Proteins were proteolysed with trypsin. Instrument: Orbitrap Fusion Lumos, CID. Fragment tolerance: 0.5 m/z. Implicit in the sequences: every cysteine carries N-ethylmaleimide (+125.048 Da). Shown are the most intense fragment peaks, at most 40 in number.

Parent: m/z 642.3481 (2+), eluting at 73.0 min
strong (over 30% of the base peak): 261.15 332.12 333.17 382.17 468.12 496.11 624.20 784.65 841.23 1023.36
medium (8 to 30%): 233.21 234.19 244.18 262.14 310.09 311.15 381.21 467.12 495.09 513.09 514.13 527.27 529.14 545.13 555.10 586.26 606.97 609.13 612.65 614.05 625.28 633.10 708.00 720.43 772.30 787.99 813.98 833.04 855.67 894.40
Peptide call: LFEGEVYVLSK (90%)
Mods: none
Theoretical neutral mass: 1282.6809 Da
Error: +0.6 ppm
Explained intensity: 16%
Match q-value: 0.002
Precursor neutral mass: 1282.682 Da
Order taken from the database: L1-F2, G4-V6, Y7-K11
Peaks accounted for: 609.13 is y5, 894.40 is y8, 1023.36 is y9, 261.15 is b2, 233.21 is a2, 633.10 is p-H2O++